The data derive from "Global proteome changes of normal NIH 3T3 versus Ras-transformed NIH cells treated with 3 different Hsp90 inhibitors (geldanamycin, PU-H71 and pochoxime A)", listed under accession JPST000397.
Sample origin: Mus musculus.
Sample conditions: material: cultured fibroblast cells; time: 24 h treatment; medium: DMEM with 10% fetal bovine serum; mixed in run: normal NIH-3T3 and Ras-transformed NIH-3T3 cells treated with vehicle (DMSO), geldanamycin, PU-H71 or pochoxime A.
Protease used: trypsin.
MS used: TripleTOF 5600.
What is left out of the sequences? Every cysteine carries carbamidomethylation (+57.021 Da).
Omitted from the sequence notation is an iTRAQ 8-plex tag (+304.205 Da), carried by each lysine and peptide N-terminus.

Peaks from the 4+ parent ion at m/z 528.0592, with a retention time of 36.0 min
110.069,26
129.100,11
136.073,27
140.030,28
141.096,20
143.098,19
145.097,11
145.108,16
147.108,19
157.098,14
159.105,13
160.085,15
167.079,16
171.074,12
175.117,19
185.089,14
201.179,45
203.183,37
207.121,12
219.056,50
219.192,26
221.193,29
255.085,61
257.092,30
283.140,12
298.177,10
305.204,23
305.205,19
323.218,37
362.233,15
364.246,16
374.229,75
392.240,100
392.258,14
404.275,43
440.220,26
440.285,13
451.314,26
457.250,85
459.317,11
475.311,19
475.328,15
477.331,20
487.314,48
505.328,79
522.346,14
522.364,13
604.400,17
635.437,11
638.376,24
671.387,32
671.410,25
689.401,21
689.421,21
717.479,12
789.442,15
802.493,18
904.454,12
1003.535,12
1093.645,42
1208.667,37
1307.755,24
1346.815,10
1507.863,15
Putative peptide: SIPSLVDGFKPGQR - firm
PTMs: only the fixed ones
Monoisotopic mass: 2108.2203 Da
Error: -6.0 ppm
Share of listed intensity explained: 36%
Cleavages seen: 9 of 13
Protein match: DNA topoisomerase 2-beta (Top2b, Q64511)
Position in protein: 723-736
Protein's organism: Mus musculus
Measured neutral mass: 2108.208 Da
Fragment matches: 175.117 is y1 | 283.140 is int PGQ | 298.177 is int IPS | 364.246 is a1 | 392.240 is b1 | 440.220 is y4-NH3 | 457.250 is y4 | 477.331 is a2 | 487.314 is b2-H2O | 505.328 is b2 | 671.410 is b4-H2O | 689.421 is b4 | 802.493 is b5 | 1093.645 is y7 | 1208.667 is y8 | 1307.755 is y9 | 1507.863 is y11